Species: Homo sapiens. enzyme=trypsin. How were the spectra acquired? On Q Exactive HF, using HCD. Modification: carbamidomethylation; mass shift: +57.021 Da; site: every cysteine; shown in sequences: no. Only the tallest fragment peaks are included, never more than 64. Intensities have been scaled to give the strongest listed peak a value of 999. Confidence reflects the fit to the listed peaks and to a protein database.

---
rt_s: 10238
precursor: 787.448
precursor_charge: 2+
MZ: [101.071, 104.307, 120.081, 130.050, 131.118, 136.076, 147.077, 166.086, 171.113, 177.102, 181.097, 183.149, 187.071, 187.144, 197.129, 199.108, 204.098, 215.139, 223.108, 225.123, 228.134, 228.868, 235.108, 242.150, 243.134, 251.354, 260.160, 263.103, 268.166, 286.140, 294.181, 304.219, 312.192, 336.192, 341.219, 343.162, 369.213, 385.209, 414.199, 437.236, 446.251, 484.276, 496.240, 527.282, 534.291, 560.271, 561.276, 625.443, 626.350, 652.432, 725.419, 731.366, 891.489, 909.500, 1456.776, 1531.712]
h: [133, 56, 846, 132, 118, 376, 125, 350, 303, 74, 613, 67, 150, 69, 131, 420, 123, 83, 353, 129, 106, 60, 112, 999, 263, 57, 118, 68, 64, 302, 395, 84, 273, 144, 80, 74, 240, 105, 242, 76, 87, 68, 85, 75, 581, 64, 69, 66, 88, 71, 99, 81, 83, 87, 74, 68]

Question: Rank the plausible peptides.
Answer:
1. LQVGEVVTTIPTIGF: confident, 99%

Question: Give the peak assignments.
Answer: 166.086 = y1; 223.108 = y2; 336.192 = y3; 437.236 = y4; 534.291 = y5; 242.150 = b2; 341.219 = b3; 527.282 = b5; 626.350 = b6; 725.419 = b7; 225.123 = b2-NH3; 909.500 = b9-H2O; 286.140 = int(VGE); 294.181 = int(TIP-H2O); 312.192 = int(TIP); 369.213 = int(PTIG); 385.209 = int(VGEV); 414.199 = int(QVGE); 101.071 = immonium Q; 120.081 = immonium F

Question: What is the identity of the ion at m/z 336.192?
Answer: You are looking at y3 at m/z 336.192, which corresponds to the last 3 residues (IGF), charge 1+.

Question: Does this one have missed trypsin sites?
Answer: It has none.

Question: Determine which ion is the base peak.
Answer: At m/z 242.150 the ion is b2, which denotes the first 2 residues (LQ), charge 1+.